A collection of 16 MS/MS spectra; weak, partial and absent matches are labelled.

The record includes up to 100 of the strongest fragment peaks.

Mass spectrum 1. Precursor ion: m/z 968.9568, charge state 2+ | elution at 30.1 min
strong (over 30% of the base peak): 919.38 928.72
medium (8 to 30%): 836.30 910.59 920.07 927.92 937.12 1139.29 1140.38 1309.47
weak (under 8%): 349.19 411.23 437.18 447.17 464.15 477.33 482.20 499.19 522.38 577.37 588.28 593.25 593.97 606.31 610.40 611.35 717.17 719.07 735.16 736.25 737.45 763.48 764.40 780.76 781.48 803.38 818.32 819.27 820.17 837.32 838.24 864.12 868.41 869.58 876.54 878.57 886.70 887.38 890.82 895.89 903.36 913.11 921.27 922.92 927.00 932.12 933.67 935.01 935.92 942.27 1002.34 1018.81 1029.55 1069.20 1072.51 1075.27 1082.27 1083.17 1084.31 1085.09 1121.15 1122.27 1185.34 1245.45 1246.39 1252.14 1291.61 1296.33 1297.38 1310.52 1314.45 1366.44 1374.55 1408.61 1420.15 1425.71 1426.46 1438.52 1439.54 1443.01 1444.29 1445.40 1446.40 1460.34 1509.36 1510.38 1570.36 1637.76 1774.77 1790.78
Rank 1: [Carbamidomethyl]-QNKAEGLGM[Oxidation]VTEEGSGEK
Confidence in the match: moderate
Alternative assignments: nothing close
Peak labels:
1309.47,y13+
1139.29,y11+
836.30,y8+
1140.38,y11+ iso1
1509.36,y15+
1310.52,y13+ iso1
477.33,y5+
606.31,y6+
1438.52,y14+
1510.38,y15+ iso1
1314.45,b12-NH3+
611.35,b5-NH3+
735.16,y7+
482.20,b4-NH3+
1439.54,y14+ iso1
736.25,y7+ iso1

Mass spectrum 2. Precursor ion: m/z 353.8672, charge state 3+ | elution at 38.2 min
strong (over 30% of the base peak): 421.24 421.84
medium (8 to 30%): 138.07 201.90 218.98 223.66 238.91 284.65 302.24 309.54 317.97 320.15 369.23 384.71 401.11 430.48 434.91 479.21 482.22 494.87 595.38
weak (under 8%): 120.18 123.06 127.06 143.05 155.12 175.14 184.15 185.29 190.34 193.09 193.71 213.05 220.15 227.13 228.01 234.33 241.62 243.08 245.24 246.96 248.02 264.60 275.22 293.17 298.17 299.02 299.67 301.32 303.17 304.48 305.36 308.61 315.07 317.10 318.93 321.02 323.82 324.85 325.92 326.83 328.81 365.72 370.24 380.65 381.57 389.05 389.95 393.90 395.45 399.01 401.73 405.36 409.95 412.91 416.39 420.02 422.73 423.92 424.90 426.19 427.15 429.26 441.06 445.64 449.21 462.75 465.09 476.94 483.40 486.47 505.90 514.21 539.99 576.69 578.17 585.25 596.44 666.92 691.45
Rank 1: AM[Oxidation]FVLLH[Carbamidomethyl]R
Confidence in the match: high
Alternative assignments: nothing close
Peak labels:
421.24,y6++
494.87,y7++
595.38,y4+
369.23,y2+
482.22,y3+
218.98,b2+
298.17,y4++
175.14,y1+
596.44,y4+ iso1
483.40,y3+ iso1
370.24,y2+ iso1

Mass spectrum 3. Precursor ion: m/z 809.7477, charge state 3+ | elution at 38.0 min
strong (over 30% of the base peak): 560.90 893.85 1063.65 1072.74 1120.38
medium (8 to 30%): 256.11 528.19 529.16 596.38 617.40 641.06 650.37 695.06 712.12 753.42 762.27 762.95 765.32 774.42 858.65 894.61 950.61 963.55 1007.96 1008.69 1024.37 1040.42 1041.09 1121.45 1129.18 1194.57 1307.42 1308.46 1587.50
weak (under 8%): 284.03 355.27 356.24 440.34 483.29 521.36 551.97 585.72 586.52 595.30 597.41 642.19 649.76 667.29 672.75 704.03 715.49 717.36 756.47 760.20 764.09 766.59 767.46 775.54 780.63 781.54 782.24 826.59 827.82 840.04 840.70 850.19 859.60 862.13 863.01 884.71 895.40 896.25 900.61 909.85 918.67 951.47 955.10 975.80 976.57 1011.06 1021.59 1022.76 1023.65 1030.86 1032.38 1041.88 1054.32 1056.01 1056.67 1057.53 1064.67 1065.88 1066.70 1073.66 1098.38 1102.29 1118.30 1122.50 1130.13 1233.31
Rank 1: [Carbamidomethyl]-LIEDLAKPGAELPEEDEAM[Oxidation]KR
Confidence in the match: high
Alternative assignments: nothing close
Peak labels:
1072.74,y19++
1120.38,y9+
893.85,y16++
560.90,y9++
858.65,y15++
950.61,y17++
1121.45,y9+ iso1
1007.96,y18++
528.19,b4+
1307.42,b12+
712.12,b6+
641.06,b5+
617.40,y10++
1587.50,y14+
765.32,y6+
1129.18,y20++
256.11,a2+
596.38,y16+++
650.37,y5+
1308.46,b12+ iso1
1194.57,b11+
1233.31,y10+
284.03,b2+
642.19,b5+ iso1
717.36,y12++
1102.29,y9-H2O+

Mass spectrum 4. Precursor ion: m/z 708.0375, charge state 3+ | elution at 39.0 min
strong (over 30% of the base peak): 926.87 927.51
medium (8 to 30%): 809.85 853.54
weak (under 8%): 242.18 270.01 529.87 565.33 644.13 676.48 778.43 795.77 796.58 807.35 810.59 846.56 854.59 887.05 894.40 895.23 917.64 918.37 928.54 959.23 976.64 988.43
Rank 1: [Carbamidomethyl]-IVFSPEEAKAVSSQM[Oxidation]IGQK
Confidence in the match: moderate
Alternative assignments: nothing close
Peak labels:
926.87,y17++
853.54,y16++
809.85,y15++
976.64,y18++
894.40,y8+
270.01,b2+
242.18,a2+

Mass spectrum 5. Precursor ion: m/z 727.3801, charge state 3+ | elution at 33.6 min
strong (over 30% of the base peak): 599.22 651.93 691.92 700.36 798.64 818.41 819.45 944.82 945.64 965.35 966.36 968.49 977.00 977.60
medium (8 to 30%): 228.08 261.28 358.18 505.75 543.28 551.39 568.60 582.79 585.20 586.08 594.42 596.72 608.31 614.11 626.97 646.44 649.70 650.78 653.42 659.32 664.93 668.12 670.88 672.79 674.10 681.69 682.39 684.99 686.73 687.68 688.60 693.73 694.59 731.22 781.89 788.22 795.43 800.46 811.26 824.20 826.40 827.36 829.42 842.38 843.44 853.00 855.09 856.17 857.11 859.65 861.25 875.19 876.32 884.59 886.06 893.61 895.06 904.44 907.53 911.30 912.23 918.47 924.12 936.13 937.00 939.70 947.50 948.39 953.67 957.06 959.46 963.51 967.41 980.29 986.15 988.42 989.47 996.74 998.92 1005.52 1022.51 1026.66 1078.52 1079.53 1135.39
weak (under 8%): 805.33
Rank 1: [Carbamidomethyl]-AVNQDKKNM[Oxidation]LFSGTNIAAGK
Confidence in the match: moderate
Alternative assignments: nothing close
Peak labels:
965.35,y10+
818.41,y9+
977.00,y18++
599.22,b10-H2O++
651.93,y18+++
966.36,y10+ iso1
819.45,y9+ iso1
798.64,y15++
856.17,y16++
1078.52,y11+
953.67,b17++
731.22,y8+
585.20,b5+
1026.66,y19++
608.31,b10++
1079.53,y11+ iso1
228.08,b2+

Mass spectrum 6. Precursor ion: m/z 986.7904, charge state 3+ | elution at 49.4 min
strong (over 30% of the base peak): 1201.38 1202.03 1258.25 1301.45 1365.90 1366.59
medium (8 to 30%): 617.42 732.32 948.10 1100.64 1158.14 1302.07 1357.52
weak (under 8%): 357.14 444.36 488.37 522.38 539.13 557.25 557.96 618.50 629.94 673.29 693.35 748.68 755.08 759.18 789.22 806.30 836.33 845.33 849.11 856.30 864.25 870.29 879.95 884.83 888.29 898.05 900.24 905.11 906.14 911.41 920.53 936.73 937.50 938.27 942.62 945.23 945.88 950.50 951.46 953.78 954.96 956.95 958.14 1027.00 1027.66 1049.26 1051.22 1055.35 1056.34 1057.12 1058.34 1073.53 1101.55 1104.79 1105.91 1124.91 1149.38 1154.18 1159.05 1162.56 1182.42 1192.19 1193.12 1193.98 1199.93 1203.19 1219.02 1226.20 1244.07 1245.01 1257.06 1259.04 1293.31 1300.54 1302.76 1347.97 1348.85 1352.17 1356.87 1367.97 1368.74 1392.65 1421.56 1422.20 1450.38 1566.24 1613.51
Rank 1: VQESISDFYW[Dioxidation]YYSGKDIIDEQGQR
Confidence in the match: high
Alternative assignments: nothing close
Peak labels:
1366.59,y22++
1201.38,y10+ or y19++
1258.25,y20++
1301.45,y21++
1158.14,y18++
1357.52,y22-NH3++ or y22-H2O++
1100.64,y17++
948.10,y23-H2O+++ or y23-NH3+++
617.42,y5+
732.32,y6+
845.33,y7+
1027.00,y16++
1073.53,y9+
1162.56,b19-H2O++
557.25,b5+
836.33,y14++
755.08,y13++
673.29,y12++
629.94,y11++
618.50,y5+ iso1

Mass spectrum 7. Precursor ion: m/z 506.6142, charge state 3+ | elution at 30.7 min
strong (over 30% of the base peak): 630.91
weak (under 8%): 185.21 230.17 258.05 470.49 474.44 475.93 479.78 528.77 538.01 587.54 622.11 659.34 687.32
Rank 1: [Carbamidomethyl]-SISVQQEKETIAK
Confidence in the match: very low
Alternative assignments: nothing close
Peak labels:
630.91,y11++
230.17,a2+
587.54,y10++
258.05,b2+

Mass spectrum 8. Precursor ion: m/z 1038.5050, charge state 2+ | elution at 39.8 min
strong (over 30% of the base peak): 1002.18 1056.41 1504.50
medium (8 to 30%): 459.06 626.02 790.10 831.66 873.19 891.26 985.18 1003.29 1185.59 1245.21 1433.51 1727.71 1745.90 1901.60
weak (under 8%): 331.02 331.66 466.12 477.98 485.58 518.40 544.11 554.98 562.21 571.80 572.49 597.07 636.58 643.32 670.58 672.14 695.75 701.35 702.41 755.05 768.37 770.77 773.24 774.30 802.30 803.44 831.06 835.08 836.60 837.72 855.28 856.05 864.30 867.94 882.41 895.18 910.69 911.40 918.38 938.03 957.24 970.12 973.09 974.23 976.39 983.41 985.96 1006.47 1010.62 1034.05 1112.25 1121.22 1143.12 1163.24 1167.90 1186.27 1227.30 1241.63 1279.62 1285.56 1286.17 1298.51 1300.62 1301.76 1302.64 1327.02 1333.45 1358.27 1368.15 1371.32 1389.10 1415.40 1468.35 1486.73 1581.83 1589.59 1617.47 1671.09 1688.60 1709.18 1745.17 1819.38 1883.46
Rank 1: [Carbamidomethyl]-C[Carbamidomethyl]IGAIAM[Oxidation]TEPGAGSDLQGVR
Confidence in the match: moderate
Alternative assignments: nothing close
Peak labels:
1056.41,y11+
1002.18,b9-H2O+
1504.50,y15+ or b15+
1901.60,b19+
1433.51,y14+
873.19,b8-H2O+
1245.21,b12+
459.06,b4+ or y4+
1003.29,b9-H2O+ iso1
891.26,b8+
790.10,b7+
1727.71,b17-H2O+ or y18-H2O+
1185.59,y12+
1745.90,y18+ or b17+
643.32,b6+
774.30,y7+
1589.59,a16+
1688.60,y17+
1302.64,b13+
544.11,a5+

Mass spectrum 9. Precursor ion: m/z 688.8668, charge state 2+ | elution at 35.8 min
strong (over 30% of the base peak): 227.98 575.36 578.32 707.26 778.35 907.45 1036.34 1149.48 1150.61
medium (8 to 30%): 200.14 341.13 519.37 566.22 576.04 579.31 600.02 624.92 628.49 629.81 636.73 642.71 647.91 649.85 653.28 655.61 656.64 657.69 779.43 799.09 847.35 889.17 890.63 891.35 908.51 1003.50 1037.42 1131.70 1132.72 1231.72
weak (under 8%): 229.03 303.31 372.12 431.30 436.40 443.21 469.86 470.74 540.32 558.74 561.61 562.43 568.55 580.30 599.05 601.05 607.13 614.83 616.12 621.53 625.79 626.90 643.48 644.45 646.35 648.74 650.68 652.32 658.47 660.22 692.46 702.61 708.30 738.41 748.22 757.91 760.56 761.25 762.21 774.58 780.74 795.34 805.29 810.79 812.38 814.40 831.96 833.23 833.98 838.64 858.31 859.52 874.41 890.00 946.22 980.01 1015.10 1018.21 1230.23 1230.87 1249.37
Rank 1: [Carbamidomethyl]-AVLEEAEFQRK
Confidence in the match: moderate
Alternative assignments: nothing close
Peak labels:
1149.48,y9+
1036.34,y8+
907.45,y7+
578.32,y4+
778.35,y6+
1150.61,y9+ iso1
575.36,y9++
707.26,y5+
227.98,b2+
779.43,y6+ iso1
624.92,y10++
908.51,y7+ iso1
1037.42,y8+ iso1
799.09,b7+
579.31,y4+ iso1
200.14,a2+
341.13,b3+
566.22,y9-H2O++
303.31,y2+
599.05,b5+
431.30,y3+
946.22,b8+
708.30,y5+ iso1
761.25,y6-NH3+
652.32,b6-H2O+

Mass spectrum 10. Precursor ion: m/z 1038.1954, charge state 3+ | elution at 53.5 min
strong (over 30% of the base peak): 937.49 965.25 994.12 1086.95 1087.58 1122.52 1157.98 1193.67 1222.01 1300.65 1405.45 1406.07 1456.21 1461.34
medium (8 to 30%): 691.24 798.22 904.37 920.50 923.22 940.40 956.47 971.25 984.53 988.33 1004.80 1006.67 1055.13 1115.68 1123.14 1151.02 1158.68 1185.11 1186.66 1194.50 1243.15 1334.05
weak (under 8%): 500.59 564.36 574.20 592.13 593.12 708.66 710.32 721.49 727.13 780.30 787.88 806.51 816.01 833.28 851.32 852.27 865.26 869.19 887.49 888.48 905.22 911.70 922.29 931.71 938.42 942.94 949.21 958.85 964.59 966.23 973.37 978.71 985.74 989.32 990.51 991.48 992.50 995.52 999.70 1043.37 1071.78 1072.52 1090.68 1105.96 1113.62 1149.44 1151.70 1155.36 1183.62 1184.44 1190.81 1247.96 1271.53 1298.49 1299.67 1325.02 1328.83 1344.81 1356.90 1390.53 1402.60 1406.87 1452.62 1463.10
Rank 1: [Carbamidomethyl]-GSTPLDVAAASVM[Oxidation]DNNELALALREPDLEK
Confidence in the match: low
Alternative assignments: nothing close
Peak labels:
1193.67,y22++
1086.95,y19++
937.49,y26+++
965.25,b19++
1122.52,y20++
1405.45,y26++
994.12,y17++
1157.98,y21++
1300.65,y24++
1456.21,y27++
971.25,y27+++
1243.15,y23++
940.40,b10+
920.50,y16++
956.47,b19-H2O++
798.22,b8+
1183.62,y10+

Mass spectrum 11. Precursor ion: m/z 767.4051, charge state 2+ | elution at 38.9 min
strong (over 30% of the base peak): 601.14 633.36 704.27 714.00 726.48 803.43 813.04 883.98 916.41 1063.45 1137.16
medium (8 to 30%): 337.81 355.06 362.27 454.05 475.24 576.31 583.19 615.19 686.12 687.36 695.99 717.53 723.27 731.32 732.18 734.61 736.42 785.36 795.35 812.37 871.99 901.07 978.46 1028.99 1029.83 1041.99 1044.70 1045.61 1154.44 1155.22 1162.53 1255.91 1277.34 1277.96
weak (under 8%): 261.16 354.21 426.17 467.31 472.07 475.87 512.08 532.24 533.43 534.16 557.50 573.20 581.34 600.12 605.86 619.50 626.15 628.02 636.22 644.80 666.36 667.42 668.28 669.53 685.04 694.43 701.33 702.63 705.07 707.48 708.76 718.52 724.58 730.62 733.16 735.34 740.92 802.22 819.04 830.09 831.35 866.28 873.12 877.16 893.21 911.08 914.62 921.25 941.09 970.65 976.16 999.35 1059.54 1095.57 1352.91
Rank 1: QAD[Carbamidomethyl]VM[Oxidation]IVAGTLTNK
Confidence in the match: very low
Alternative assignments: [Carbamidomethyl]-QADVM[Oxidation]IVAGTLTNK, very low
Peak labels, taking the likeliest candidate:
704.27,y7+
633.36,y6+
803.43,y8+
1063.45,y10+
601.14,b5-NH3+
916.41,y9+
454.05,b4-NH3+
355.06,b3-NH3+
785.36,y8-H2O+
812.37,b7-H2O+
475.24,y4+
615.19,y6-H2O+
362.27,y3+
1162.53,y11+
731.32,b6+
1154.44,b11-H2O+
576.31,y5+
600.12,b5-H2O+
354.21,b3-H2O+
261.16,y2+
1059.54,b10+

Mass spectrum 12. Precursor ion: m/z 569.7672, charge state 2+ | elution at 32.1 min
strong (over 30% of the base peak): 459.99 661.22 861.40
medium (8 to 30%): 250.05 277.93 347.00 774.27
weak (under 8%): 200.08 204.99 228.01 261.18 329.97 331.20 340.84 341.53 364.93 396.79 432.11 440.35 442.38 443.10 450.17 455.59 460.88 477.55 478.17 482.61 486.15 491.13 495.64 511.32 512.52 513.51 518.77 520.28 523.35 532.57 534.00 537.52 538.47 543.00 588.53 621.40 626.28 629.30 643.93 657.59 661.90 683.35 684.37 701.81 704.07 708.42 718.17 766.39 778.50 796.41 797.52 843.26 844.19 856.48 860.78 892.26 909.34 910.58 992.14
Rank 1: [Carbamidomethyl]-GYSIPEC[Carbamidomethyl]QK
Confidence in the match: moderate
Alternative assignments: nothing close
Peak labels:
661.22,y5+
861.40,y7+
347.00,b3-H2O+
774.27,y6+
250.05,a2+
277.93,b2+
478.17,b4+
364.93,b3+

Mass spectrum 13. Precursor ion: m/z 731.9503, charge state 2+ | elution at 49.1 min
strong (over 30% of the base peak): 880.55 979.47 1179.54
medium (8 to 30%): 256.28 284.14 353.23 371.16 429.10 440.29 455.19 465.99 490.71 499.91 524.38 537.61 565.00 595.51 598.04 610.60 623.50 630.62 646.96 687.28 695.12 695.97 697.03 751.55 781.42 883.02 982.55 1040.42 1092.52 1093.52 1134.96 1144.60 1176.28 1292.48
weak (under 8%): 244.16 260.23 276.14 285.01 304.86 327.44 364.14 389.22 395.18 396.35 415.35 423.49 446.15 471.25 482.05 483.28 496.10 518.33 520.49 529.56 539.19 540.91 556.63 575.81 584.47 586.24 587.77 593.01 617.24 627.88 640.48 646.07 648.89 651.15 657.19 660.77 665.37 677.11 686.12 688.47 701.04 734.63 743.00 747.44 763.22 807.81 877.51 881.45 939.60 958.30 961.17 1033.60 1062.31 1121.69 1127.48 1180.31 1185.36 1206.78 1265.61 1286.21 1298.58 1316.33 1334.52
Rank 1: [Carbamidomethyl]-LLSLVEKVTYLK
Confidence in the match: moderate
Alternative assignments: nothing close
Peak labels:
1179.54,y10+
979.47,y8+
880.55,y7+
524.38,y4+
256.28,a2+
371.16,b3+
284.14,b2+
1092.52,y9+
646.96,y11++
1040.42,b9+
751.55,y6+
353.23,b3-H2O+
1292.48,y11+
1093.52,y9+ iso1
623.50,y5+
881.45,y7+ iso1
260.23,y2+
939.60,b8+

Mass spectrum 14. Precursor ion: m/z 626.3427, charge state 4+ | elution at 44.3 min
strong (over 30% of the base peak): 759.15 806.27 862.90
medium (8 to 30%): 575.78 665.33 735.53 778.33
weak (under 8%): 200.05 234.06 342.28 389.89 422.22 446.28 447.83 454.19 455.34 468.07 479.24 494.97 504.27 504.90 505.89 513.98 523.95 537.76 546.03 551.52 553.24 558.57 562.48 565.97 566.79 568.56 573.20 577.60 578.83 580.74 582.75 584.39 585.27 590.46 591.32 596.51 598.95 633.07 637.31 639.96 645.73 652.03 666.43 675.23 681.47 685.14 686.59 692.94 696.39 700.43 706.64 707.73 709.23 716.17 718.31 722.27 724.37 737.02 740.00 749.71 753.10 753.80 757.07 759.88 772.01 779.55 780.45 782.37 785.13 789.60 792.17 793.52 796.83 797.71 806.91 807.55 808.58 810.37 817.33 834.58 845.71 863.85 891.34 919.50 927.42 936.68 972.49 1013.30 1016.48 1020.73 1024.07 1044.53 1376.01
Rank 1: none found

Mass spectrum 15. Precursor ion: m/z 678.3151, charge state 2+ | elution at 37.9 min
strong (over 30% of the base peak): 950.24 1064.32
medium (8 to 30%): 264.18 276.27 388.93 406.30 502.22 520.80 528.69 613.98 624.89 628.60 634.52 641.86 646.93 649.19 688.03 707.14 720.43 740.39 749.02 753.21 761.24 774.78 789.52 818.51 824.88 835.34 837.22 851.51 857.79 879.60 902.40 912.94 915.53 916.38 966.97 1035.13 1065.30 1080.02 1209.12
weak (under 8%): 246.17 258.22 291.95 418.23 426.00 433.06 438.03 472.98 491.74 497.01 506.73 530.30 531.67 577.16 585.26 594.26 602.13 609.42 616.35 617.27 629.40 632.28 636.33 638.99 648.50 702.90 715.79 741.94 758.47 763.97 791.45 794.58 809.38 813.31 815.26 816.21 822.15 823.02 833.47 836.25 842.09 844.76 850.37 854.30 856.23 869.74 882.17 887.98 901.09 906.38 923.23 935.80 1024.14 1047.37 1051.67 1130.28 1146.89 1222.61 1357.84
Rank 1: [Carbamidomethyl]-SFNDDAM[Oxidation]LIEK
Confidence in the match: moderate
Alternative assignments: nothing close
Peak labels:
1064.32,y9+
950.24,y8+
502.22,y4+
1065.30,y9+ iso1
835.34,y7+
837.22,b7-NH3+
520.80,b4+
707.14,b6+
388.93,b3-NH3+ or y3+
720.43,y6+
649.19,y5+
1047.37,y9-NH3+
291.95,b2+
854.30,b7+

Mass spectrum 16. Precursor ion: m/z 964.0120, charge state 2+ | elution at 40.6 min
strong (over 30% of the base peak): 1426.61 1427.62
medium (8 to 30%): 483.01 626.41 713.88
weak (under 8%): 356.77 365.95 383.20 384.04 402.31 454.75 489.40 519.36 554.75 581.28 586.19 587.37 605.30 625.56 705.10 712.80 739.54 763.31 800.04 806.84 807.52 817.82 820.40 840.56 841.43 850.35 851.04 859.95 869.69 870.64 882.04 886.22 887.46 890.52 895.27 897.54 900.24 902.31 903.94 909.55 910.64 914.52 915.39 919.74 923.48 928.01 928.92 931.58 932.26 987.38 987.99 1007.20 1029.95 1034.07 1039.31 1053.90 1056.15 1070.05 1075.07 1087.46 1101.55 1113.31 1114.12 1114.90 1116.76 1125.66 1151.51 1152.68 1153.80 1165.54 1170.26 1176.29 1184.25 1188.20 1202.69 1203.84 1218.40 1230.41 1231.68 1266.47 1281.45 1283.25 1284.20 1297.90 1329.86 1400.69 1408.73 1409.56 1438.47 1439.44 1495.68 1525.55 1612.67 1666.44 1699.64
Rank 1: [Carbamidomethyl]-VASSVPVENFTIHGGLSR
Confidence in the match: moderate
Alternative assignments: nothing close
Peak labels:
1426.61,y13+
1427.62,y13+ iso1
713.88,y13++
626.41,y6+
483.01,b5-H2O+
1230.41,y11+
489.40,y5+
384.04,b4-H2O+
840.56,y8+
1087.46,b10+
850.35,y16++
1408.73,y13-H2O+
1101.55,y10+
987.38,y9+
841.43,y8+ iso1
806.84,y15++
1438.47,b13+
763.31,y14++
1612.67,y15+

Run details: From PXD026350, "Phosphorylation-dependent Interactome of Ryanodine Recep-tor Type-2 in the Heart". Origin (species): Mus musculus. Conditions of this sample: material: heart ventricle lysate. The digest was prepared with trypsin. Which instrument and fragmentation? LTQ Orbitrap Discovery and CID. Expect fragment mass errors of up to 0.5 m/z.